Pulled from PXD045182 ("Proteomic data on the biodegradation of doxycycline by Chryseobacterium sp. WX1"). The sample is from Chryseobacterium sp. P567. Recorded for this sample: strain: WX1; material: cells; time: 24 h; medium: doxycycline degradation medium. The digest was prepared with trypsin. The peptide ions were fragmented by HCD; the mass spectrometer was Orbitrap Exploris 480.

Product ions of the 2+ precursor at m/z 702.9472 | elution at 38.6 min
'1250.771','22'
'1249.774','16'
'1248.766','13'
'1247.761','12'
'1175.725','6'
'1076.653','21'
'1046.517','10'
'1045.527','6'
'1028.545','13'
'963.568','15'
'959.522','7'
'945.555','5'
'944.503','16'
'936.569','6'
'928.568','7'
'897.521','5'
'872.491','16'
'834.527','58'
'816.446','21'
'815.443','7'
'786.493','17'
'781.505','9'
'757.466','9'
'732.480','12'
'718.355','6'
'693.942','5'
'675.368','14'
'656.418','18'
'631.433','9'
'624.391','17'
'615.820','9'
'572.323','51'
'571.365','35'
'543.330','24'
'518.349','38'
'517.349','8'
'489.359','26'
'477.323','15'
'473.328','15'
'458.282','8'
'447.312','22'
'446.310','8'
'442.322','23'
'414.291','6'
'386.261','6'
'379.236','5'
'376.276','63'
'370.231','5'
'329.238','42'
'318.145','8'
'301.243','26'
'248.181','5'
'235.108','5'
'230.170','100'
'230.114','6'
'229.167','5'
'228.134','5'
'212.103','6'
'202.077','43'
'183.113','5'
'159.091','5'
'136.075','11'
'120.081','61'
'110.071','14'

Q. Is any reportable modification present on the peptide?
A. Yes, namely a TMT 6/10/11-plex tag on the N-terminus and a TMT 6/10/11-plex tag on K8.

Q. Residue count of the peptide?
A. It has 8 residues.

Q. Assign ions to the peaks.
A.
ion	m/z
immonium F	120.08
cleaved tag	230.17
a1	301.24
b1	329.24
y1	376.28
b2	442.32
y2	477.32
b3	571.37
y3	624.39
precursor-H2O++	693.94
b5	781.51
y5	834.53
b6	928.57
y6-H2O	945.56
y6	963.57
y7	1076.65

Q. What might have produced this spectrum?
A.
1) [TMT6plex]-VIEPLFTK[TMT6plex] 99%

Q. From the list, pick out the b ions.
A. b1, b2, b3, b5 and b6.

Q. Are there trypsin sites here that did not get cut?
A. None.